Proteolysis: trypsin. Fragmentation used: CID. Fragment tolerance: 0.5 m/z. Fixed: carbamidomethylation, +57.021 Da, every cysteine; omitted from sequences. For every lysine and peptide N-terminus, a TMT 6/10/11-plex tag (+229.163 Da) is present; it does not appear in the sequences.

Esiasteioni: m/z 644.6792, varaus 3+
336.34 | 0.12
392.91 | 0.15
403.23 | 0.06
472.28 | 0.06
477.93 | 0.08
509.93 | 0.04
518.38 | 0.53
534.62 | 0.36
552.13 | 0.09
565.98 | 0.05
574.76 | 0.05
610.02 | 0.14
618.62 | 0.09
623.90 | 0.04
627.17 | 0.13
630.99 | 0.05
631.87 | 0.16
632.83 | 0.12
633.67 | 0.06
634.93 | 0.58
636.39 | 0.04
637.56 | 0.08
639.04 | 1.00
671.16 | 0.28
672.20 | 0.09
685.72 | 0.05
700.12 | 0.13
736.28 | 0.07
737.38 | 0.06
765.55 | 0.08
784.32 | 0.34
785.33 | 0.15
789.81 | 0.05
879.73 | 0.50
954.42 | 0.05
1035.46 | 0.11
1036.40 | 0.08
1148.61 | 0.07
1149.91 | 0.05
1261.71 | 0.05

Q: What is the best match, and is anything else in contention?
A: ELYTQNGILHMLDR, probability 99%

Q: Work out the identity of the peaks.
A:
336.34: y(5)++
392.91: y(6)++
403.23: y(3)
472.28: b(2)
477.93: y(8)++
518.38: b(7)++
534.62: y(9)++
565.98: b(8)-H2O++
574.76: b(8)++
671.16: y(5)
672.20: y(5) isotope
700.12: b(10)++
736.28: b(4)
765.55: b(11)++
784.32: y(6)
785.33: y(6) isotope
879.73: b(13)++
954.42: y(8)
1035.46: b(7)
1036.40: b(7) isotope
1148.61: b(8)
1261.71: b(9)

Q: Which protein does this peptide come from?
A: RNA polymerase II subunit A C-terminal domain phosphatase SSU72 (Ssu72, Q9CY97), residues 74 to 87.

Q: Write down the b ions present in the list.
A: b2, b4, b7, b8, b9, b10, b11 and b13.

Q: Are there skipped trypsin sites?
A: Zero.